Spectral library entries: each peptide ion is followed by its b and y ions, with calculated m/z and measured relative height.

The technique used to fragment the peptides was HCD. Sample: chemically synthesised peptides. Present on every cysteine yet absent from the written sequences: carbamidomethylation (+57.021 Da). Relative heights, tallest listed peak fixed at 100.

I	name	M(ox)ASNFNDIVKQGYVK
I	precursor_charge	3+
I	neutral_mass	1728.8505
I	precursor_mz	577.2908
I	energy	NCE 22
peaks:
147.113  8% y1
219.080  38% b2
582.325  15% y10++
655.859  23% y11++
712.880  31% y12++
756.396  100% y13++
791.915  31% y14++

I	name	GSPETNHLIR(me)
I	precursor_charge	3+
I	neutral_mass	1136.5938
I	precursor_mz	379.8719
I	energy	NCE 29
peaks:
145.061  34% b2
189.135  100% y1
276.684  25% y4++
302.219  56% y2
333.706  6% y5++
384.230  23% y6++
415.303  50% y3
448.751  37% y7++
497.277  57% y8++
552.362  21% y4
666.405  24% y5
767.452  33% y6
896.495  18% y7

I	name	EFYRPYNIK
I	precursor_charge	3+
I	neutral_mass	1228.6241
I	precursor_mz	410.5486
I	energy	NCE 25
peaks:
147.113  9% y1
260.197  4% y2
317.682  12% y5++
374.240  7% y3
395.732  100% y6++
477.264  92% y7++
537.303  7% y4
550.798  10% y8++
634.356  37% y5

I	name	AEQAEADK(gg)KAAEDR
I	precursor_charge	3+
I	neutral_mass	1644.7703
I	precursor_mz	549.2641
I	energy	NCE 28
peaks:
175.119  4% y1
201.087  52% b2
290.146  5% y2
329.146  19% b3
345.182  2% y6++
400.183  6% b4
419.188  2% y3
466.251  31% y7++
490.226  6% y4
523.765  9% y8++
529.225  3% b5
543.265  6% b9++
559.283  31% y9++
561.263  11% y5
578.783  1% b10++
614.302  2% b11++
623.805  43% y10++
659.323  100% y11++
678.823  2% b12++
689.358  3% y6
723.353  85% y12++
787.874  6% y13++
931.496  2% y7
957.427  1% b8
1046.522  1% y8
1117.560  3% y9

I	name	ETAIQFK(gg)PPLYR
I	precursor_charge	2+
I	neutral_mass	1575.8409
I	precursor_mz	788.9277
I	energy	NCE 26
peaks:
175.119  5% y1
231.098  1% b2
302.135  19% b3
338.182  3% y2
415.219  10% b4
517.793  3% y7++
543.277  7% b5
548.319  4% y4
581.822  8% y8++
638.364  10% y9++
645.372  100% y5
673.883  6% y10++
690.346  7% b6
724.406  1% y11++
887.510  27% y6
932.484  24% b7
1034.578  40% y7
1162.637  39% y8
1275.721  4% y9
1346.758  2% y10
1402.737  2% b11

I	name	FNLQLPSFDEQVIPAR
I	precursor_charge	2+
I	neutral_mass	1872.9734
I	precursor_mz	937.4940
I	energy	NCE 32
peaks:
175.119  3% y1
262.119  28% b2
343.209  17% y3
375.203  14% b3
456.293  4% y4
503.261  7% b4
555.361  2% y5
616.345  4% b5
629.825  3% y11++
683.420  3% y6
686.367  1% y12++
812.462  8% y7
927.489  4% y8
1074.558  3% y9
1161.590  4% y10
1258.643  100% y11
1371.727  16% y12
1499.785  4% y13
1612.869  2% y14

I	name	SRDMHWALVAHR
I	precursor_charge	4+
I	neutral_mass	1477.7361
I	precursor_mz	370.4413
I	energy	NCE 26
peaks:
156.593  11% y2++
175.119  23% y1
192.111  8% y3++
241.645  5% y4++
298.187  3% y5++
312.178  36% y2
314.137  8% b5++
330.519  3% y8+++
333.706  3% y6++
359.167  31% b3
366.183  5% b9+++
374.199  3% y9+++
383.215  80% y3
407.177  39% b6++
426.746  3% y7++
442.695  100% b7++
482.283  28% y4
490.208  18% b4
495.275  3% y8++
499.237  32% b8++
548.771  4% b9++
595.367  14% y5
627.267  30% b5
666.405  11% y6
884.383  5% b7

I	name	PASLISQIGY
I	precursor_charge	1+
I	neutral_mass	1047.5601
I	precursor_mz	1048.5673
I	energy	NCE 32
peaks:
169.097  8% b2
182.081  2% y1
239.103  3% y2
256.129  41% b3
352.187  4% y3
369.213  100% b4
480.245  4% y4
482.297  46% b5
567.277  3% y5
569.329  17% b6
680.361  4% y6
697.388  38% b7
793.445  2% y7
810.472  19% b8
867.493  5% b9

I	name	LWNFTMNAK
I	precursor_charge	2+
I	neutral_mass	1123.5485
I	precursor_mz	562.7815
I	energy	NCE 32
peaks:
147.113  4% y1
218.150  4% y2
300.171  38% b2
332.193  16% y3
414.214  7% b3
463.233  14% y4
506.239  2% y8++
564.281  27% y5
711.349  30% y6
825.392  100% y7
1011.472  15% y8

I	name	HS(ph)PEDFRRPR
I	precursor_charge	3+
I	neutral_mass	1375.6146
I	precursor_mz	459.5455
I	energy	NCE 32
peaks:
175.119  2% y1
272.172  7% y2
292.691  1% y4++
305.065  19% b2
366.225  100% y5++
423.738  6% y6++
428.273  2% y3
531.160  2% b4
536.786  32% y8++
646.187  13% b5

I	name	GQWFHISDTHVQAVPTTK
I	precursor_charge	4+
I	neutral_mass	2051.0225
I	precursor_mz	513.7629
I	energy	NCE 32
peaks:
147.113  27% y1
186.087  61% b2
223.634  8% y4++
248.160  27% y2
349.208  7% y3
372.167  2% b3
372.716  2% y7++
422.250  4% y8++
446.261  100% y4
466.253  3% y13+++
490.780  12% y9++
511.939  64% y14+++
536.264  2% b14+++
541.304  57% y10++
560.962  30% y15+++
598.817  5% y11++
605.275  2% b10++
616.366  24% y6
622.988  31% y16+++
642.333  55% y12++
654.810  3% b11++
656.294  1% b5
698.875  41% y13++
718.839  5% b12++
744.425  33% y7
754.357  4% b13++
767.405  32% y14++
840.939  5% y15++
843.493  21% y8
852.418  4% b15++
1081.600  1% y10
1283.659  4% y12